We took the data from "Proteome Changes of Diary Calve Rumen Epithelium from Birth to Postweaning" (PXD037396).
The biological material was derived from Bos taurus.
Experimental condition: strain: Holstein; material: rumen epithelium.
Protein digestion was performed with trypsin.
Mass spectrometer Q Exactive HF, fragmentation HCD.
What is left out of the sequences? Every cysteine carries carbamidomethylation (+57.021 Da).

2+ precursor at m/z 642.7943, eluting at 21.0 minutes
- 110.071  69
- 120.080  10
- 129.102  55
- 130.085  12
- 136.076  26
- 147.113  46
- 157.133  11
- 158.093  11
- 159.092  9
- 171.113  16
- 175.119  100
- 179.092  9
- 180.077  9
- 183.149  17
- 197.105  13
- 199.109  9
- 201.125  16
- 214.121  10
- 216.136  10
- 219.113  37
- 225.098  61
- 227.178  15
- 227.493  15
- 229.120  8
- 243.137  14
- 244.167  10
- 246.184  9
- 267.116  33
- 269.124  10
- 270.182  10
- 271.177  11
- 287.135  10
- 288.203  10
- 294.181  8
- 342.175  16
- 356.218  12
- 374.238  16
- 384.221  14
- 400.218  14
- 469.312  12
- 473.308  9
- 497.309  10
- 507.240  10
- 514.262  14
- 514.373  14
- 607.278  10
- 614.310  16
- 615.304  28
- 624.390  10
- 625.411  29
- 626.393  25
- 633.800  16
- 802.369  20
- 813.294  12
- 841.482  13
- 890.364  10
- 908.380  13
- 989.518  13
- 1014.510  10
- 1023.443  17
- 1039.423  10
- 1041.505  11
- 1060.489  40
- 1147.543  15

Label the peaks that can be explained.
147.113 is y1, 246.184 is y2, 607.278 is y5, 1060.489 is y9, 1147.543 is y10, 225.098 is b2, 908.380 is b8, 1039.423 is b9, 129.102 is y1-H2O, 130.085 is y1-NH3, 890.364 is b8-H2O, 197.105 is a2, 633.800 is parent-H2O++, 110.071 is Imm-H

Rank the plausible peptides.
HSPENLDDMVK - 0.99